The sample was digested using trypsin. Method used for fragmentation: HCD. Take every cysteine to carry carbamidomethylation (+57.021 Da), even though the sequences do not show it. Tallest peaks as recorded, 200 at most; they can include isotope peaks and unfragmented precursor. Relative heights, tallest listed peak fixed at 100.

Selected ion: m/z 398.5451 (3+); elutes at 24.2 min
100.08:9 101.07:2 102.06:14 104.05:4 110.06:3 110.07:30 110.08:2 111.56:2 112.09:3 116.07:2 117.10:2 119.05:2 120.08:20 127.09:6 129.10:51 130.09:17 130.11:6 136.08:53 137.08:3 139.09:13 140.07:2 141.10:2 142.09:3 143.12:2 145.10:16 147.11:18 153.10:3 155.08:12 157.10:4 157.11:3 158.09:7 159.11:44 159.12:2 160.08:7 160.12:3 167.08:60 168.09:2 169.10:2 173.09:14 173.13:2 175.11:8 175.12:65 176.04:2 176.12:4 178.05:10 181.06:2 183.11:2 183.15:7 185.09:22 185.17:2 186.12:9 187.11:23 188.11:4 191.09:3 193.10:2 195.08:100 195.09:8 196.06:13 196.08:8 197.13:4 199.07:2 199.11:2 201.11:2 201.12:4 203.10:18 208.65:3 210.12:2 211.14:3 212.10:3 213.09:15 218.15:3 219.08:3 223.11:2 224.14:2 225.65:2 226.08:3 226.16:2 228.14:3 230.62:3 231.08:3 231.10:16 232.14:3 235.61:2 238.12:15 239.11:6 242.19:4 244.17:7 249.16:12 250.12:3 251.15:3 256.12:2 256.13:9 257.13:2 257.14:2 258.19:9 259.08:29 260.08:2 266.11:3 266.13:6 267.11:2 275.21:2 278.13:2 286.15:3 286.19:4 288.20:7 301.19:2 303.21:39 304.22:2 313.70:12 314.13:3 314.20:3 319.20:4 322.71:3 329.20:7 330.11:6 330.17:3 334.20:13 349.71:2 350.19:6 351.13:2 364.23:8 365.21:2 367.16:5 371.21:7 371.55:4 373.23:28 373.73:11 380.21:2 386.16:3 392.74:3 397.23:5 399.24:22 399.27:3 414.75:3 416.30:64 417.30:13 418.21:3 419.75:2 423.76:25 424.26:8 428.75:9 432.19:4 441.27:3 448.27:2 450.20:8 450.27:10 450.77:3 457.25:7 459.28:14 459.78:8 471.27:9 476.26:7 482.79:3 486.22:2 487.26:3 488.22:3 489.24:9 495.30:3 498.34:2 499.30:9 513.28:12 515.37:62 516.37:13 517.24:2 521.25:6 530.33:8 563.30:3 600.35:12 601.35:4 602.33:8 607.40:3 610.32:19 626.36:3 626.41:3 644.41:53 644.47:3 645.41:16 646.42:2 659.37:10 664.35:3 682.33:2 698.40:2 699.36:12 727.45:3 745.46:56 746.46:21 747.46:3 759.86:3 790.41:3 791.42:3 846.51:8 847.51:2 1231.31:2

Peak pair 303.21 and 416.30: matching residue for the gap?
Between the peaks lies a gap of 113.09, matching leucine or isoleucine (L/I), for which the residue mass is 113.08.

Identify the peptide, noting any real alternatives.
  EM[Oxidation]ATTEVLKR: firm, 99%

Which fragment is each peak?
175.12 is y1; 416.30 is y3; 515.37 is y4; 745.46 is y6; 644.41 is y5; 303.21 is y2; 259.08 is b2-18; 373.23 is y6(2+); 423.76 is y7(2+); 746.46 is y6 isotope; 645.41 is y5 isotope; 213.09 is b2-64; 459.28 is y8(2+); 102.06 is a1; 516.37 is y4 isotope; 417.30 is y3 isotope; 313.70 is y5-18(2+); 373.73 is y6(2+) isotope; 450.27 is y8-18(2+); 258.19 is y4(2+); 846.51 is y7; 424.26 is y7(2+) isotope; 459.78 is y8(2+) isotope; 364.23 is y6-18(2+); 158.09 is y1-17; 330.11 is b3-18; 104.05 is M immonium; 176.12 is y1 isotope; 286.19 is y2-17; 112.09 is R-17 immonium; 747.46 is y6 2nd isotope; 450.77 is y8-18(2+) isotope; 414.75 is y7-18(2+); 330.17 is int TEV; 322.71 is y5(2+); 314.20 is y5-18(2+) isotope; 157.11 is y1-18; 727.45 is y6-18; 208.65 is y3(2+); 260.08 is b2-18 isotope; 304.22 is y2 isotope; 847.51 is y7 isotope; 646.42 is y5 2nd isotope; 498.34 is y4-17; 486.22 is b5-64

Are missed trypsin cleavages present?
1, C-terminal to K9.

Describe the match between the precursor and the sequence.
Calculated m/z: 398.5447; error: +1.1 ppm.